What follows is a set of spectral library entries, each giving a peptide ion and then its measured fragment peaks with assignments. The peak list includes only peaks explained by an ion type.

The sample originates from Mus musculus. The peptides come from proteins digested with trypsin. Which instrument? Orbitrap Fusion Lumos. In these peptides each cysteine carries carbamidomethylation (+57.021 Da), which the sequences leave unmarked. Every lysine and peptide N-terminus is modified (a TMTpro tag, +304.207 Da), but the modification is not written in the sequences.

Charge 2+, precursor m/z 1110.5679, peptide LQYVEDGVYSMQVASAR
136.075 | 136 imm. Y
158.092 | 49 y1-NH3
175.118 | 250 y1
260.106 | 30 int MQ
264.134 | 48 int QY-CO
272.124 | 41 int DGV
292.128 | 39 int QY
305.214 | 342 tag ion
333.187 | 42 y3
347.138 | 64 int SMQ
387.197 | 48 y4-NH3
390.303 | 212 a1
401.167 | 36 int VEDG
404.225 | 58 y4
418.298 | 404 b1
518.362 | 43 a2
546.356 | 235 b2
631.353 | 58 y6
681.425 | 61 a3
709.419 | 173 b3
762.391 | 66 y7
808.488 | 102 b4
849.421 | 55 y8
937.528 | 31 b5
1012.486 | 100 y9
1150.561 | 72 y11-H2O
1168.575 | 1000 y11
1283.601 | 193 y12
1412.641 | 140 y13
1674.773 | 128 y15
1785.813 | 81 y16-NH3
Match probability: 99%

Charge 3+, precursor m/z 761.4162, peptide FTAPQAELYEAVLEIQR
120.081 | 135 imm. F
136.075 | 151 imm. Y
175.119 | 132 y1
201.087 | 75 int AE
215.139 | 37 int EL-CO
226.118 | 267 int PQ
243.134 | 57 int EL
286.151 | 58 y2-NH3
293.113 | 58 int YE
297.155 | 111 int APQ
305.214 | 154 tag ion
364.150 | 36 int YEA
399.232 | 43 y3-NH3
416.261 | 119 y3
426.198 | 100 int PQAE
452.282 | 95 b1
535.320 | 42 b2-H2O
545.304 | 144 y4
553.330 | 156 b2
596.372 | 57 a3
606.356 | 89 b3-H2O
624.367 | 1000 b3
658.387 | 168 y5
757.456 | 160 y6
828.492 | 255 y7
849.478 | 344 b5
920.515 | 373 b6
957.534 | 227 y8
1049.556 | 309 b7
1120.597 | 306 y9
1162.637 | 75 b8
1233.680 | 104 y10
1362.722 | 55 y11
1433.757 | 40 y12
Match probability: 99%